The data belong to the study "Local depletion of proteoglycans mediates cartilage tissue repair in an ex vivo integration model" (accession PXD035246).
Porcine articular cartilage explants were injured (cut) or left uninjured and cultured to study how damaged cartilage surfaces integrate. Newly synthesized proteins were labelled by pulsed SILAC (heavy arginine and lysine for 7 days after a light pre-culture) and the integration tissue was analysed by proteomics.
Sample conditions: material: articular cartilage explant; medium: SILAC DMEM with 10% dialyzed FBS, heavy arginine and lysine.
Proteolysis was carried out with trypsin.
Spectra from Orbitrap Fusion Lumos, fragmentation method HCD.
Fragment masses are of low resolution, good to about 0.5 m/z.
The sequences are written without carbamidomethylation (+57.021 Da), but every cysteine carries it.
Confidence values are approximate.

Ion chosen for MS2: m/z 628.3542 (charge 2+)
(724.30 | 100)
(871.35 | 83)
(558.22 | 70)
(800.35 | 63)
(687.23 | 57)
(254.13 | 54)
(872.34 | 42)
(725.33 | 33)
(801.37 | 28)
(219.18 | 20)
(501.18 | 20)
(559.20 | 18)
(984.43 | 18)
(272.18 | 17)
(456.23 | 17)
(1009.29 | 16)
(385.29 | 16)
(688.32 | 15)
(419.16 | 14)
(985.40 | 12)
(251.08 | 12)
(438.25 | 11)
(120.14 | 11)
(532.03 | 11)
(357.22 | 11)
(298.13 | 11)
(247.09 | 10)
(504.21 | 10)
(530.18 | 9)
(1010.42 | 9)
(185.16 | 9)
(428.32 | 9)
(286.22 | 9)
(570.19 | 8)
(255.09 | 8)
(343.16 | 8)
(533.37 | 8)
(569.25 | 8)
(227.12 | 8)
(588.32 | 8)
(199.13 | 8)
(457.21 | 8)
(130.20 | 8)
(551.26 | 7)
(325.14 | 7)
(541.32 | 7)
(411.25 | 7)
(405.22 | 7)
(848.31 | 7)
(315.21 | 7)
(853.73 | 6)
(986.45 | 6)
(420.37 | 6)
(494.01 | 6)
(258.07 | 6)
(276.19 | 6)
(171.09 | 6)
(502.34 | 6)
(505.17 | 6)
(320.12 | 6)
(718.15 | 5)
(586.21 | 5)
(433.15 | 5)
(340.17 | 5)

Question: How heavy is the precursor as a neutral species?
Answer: 1254.694 Da, calculated as (m/z − 1.00728) × 2.

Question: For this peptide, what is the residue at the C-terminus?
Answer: R = arginine.

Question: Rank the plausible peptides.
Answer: GTLLALEGPGATR
Conf.: secure, 99%

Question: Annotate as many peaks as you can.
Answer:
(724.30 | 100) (none)
(871.35 | 83) (y9)
(558.22 | 70) (y6)
(800.35 | 63) (y8)
(687.23 | 57) (y7)
(254.13 | 54) (b3-H2O)
(872.34 | 42) (y9 13C)
(725.33 | 33) (none)
(801.37 | 28) (y8 13C)
(219.18 | 20) (none)
(501.18 | 20) (y5)
(559.20 | 18) (y6 13C)
(984.43 | 18) (y10)
(272.18 | 17) (b3)
(456.23 | 17) (b5)
(1009.29 | 16) (none)
(385.29 | 16) (b4)
(688.32 | 15) (y7 13C)
(419.16 | 14) (none)
(985.40 | 12) (y10 13C)
(251.08 | 12) (none)
(438.25 | 11) (b5-H2O)
(120.14 | 11) (none)
(532.03 | 11) (none)
(357.22 | 11) (a4)
(298.13 | 11) (none)
(247.09 | 10) (none)
(504.21 | 10) (none)
(530.18 | 9) (none)
(1010.42 | 9) (none)
(185.16 | 9) (none)
(428.32 | 9) (none)
(286.22 | 9) (none)
(570.19 | 8) (none)
(255.09 | 8) (none)
(343.16 | 8) (none)
(533.37 | 8) (none)
(569.25 | 8) (b6)
(227.12 | 8) (none)
(588.32 | 8) (none)
(199.13 | 8) (none)
(457.21 | 8) (none)
(130.20 | 8) (none)
(551.26 | 7) (b6-H2O)
(325.14 | 7) (none)
(541.32 | 7) (none)
(411.25 | 7) (none)
(405.22 | 7) (none)
(848.31 | 7) (none)
(315.21 | 7) (none)
(853.73 | 6) (none)
(986.45 | 6) (none)
(420.37 | 6) (none)
(494.01 | 6) (none)
(258.07 | 6) (y2-H2O)
(276.19 | 6) (y2)
(171.09 | 6) (none)
(502.34 | 6) (y5 13C)
(505.17 | 6) (none)
(320.12 | 6) (none)
(718.15 | 5) (none)
(586.21 | 5) (none)
(433.15 | 5) (none)
(340.17 | 5) (none)

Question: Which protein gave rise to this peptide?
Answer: Thrombospondin-2 (THBS2, A0A8D1P4K7), residues 151 to 163 (not unique: other genes encoding it, 3).

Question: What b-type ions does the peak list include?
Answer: b3, b4, b5 and b6.

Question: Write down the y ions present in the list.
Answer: y2, y5, y6, y7, y8, y9 and y10.

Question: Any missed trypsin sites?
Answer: Count: 0.